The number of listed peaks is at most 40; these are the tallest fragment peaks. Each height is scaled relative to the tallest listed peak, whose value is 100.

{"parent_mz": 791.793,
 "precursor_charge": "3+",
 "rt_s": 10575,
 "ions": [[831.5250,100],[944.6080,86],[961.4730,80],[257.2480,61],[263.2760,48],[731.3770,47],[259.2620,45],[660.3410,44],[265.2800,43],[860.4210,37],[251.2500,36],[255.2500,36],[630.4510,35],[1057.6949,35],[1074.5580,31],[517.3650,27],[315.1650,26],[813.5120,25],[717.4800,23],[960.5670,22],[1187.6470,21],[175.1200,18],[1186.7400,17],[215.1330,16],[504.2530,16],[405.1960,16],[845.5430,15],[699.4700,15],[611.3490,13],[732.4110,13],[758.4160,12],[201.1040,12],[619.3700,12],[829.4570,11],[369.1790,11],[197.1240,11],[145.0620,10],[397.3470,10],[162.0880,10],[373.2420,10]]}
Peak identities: {"175.1200": "y1 +R", "504.2530": "y5", "660.3410": "y7 +GV", "731.3770": "y8 +A", "860.4210": "y9 +E", "961.4730": "y10 +T", "1074.5580": "y11 +L", "1187.6470": "y12 +L", "517.3650": "b2 +[TMTpro]-VL", "630.4510": "b3 +I", "717.4800": "b4 +S", "831.5250": "b5 +N", "944.6080": "b6 +L", "1057.6949": "b7 +L", "1186.7400": "b8 +E", "699.4700": "b4-H2O", "813.5120": "b5-H2O", "145.0620": "int(SG)", "315.1650": "int(ISN)"}
Proposed peptides: {"[TMTpro]-VLISNLLELLTEAGVSGQGR": "99%"}
Chemical formula: C98[13C]7H182N26[15N]2O33
Monoisotopic mass: 2372.3600 Da
Share of listed intensity explained: 60%
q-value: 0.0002

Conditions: The material is from Cricetulus griseus. Sample conditions: run type: fraction series; strain: CHO-K1 GS; material: cells; extract: tryptic peptides, high pH reversed-phase fraction; fraction: fraction 4. The protease here was trypsin. Instrument used: timsTOF Pro.